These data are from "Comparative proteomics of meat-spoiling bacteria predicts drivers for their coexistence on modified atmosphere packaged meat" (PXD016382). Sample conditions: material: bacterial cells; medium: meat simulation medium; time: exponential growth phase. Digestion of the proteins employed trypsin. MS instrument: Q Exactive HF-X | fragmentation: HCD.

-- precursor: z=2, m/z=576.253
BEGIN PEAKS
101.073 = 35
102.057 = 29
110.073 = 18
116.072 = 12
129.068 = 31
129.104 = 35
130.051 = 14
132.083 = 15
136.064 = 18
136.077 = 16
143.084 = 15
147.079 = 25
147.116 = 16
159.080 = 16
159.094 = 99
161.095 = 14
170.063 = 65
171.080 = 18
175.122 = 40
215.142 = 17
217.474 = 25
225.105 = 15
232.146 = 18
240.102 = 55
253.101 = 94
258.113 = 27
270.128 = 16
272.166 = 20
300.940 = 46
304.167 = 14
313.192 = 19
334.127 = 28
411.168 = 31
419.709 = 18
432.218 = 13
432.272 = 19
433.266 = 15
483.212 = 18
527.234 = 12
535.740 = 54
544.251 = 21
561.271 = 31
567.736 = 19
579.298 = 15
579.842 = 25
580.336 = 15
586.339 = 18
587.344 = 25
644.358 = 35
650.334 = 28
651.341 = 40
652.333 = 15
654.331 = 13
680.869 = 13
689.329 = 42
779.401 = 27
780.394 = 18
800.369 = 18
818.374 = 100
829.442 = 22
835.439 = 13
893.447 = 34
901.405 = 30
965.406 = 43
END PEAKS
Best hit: WM[Oxidation]EQEQER (confidence 99%)
Modifications: oxidation on M2; Chemical formula: C47H70N14O18S; Bonds covered: 7 of 7; Specificity: one end was not made by the enzyme
Explained peaks:
y6: 818.374
immonium W: 159.094
y7: 965.406
y5: 689.329
y1: 175.122
immonium Q: 101.073
y4: 561.271
immonium E: 102.057
b2: 334.127
y4-NH3: 544.251
precursor-NH3^2: 567.736
y6-H2O: 800.369
y7^2: 483.212
b2-CH4SO: 270.128
y2: 304.167
y3: 432.218
b4-CH4SO: 527.234